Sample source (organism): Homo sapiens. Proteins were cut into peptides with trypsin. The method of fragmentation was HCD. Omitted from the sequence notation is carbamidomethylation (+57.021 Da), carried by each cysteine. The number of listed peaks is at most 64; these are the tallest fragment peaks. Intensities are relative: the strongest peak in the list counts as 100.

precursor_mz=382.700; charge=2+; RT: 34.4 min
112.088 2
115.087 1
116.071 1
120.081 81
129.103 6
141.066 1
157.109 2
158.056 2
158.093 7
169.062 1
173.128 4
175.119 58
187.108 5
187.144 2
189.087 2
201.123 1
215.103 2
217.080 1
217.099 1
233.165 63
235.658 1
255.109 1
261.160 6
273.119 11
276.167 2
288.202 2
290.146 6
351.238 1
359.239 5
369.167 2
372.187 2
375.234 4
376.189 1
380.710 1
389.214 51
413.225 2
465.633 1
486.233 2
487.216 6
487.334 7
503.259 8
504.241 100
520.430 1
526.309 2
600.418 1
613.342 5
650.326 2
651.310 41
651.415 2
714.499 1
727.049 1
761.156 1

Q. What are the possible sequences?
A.
* LFN[+0.9840]VDR (confidence 99%)

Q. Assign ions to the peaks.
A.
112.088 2 imm(R-NH3)
115.087 1 unknown
116.071 1 unknown
120.081 81 imm(F)
129.103 6 unknown
141.066 1 unknown
157.109 2 y1-H2O
158.056 2 unknown
158.093 7 y1-NH3
169.062 1 unknown
173.128 4 unknown
175.119 58 y1
187.108 5 internal N[+0.9840]V-CO
187.144 2 unknown
189.087 2 unknown
201.123 1 unknown
215.103 2 internal N[+0.9840]V
217.080 1 unknown
217.099 1 unknown
233.165 63 a2
235.658 1 unknown
255.109 1 unknown
261.160 6 b2
273.119 11 y2-NH3
276.167 2 unknown
288.202 2 unknown
290.146 6 y2
351.238 1 unknown
359.239 5 unknown
369.167 2 unknown
372.187 2 y3-NH3
375.234 4 unknown
376.189 1 b3
380.710 1 unknown
389.214 51 y3
413.225 2 unknown
465.633 1 unknown
486.233 2 y4-H2O
487.216 6 y4-NH3
487.334 7 unknown
503.259 8 unknown
504.241 100 y4
520.430 1 unknown
526.309 2 unknown
600.418 1 unknown
613.342 5 unknown
650.326 2 unknown
651.310 41 y5
651.415 2 unknown
714.499 1 unknown
727.049 1 unknown
761.156 1 unknown

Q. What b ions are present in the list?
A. b2 and b3.

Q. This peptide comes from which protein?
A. Proteasome subunit alpha type-3 (PSMA3, P25788), residues 67 to 72.